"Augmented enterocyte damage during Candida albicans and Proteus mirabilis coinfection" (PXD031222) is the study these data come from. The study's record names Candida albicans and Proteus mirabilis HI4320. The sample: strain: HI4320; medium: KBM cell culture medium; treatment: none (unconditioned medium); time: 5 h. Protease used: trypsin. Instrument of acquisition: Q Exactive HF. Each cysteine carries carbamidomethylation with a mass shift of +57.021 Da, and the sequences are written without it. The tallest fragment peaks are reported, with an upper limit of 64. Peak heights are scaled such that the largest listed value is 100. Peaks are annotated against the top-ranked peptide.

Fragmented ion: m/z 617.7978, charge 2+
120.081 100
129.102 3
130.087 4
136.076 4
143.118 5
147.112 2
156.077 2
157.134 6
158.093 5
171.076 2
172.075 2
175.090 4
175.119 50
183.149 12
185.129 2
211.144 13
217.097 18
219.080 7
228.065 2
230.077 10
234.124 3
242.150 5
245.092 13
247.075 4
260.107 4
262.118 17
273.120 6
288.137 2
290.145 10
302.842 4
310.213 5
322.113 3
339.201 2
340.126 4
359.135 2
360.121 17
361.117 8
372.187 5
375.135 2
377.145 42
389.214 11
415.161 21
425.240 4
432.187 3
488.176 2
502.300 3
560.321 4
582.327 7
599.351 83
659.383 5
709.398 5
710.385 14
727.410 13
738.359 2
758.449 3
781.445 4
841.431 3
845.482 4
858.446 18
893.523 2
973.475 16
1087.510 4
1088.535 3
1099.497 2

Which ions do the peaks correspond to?
Imm-F 120.081
y1-NH3 158.093
y1 175.119
int PI-CO 183.149
int PI 211.144
int DM-CO 219.080
int ND 230.077
a2 234.124
b2-NH3 245.092
int DM 247.075
int MQ 260.107
b2 262.118
y2-NH3 273.120
y2 290.145
int PIV 310.213
int QPI 339.201
b3-H2O 359.135
b3-NH3 360.121
int NDM 361.117
y3-NH3 372.187
int DMQ 375.135
b3 377.145
y3 389.214
int PIVD 425.240
y4 502.300
y5-NH3 582.327
y5 599.351
y6-H2O 709.398
y6-NH3 710.385
y6 727.410
y7-NH3 841.431
y7 858.446
y8 973.475
y9 1087.510

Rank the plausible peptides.
FNDMQPIVDR
Certainty: almost certain
Other possibilities: -

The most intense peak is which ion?
Peak m/z 120.081 -> Imm-F: the immonium ion of phenylalanine.

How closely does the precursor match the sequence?
Since the calculated m/z is 617.7979, the error works out to -0.1 ppm.

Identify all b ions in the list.
b2 and b3.

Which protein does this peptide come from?
Small ribosomal subunit protein bS20 (rpsT, B4F2T3, Proteus mirabilis), residues 51 to 60.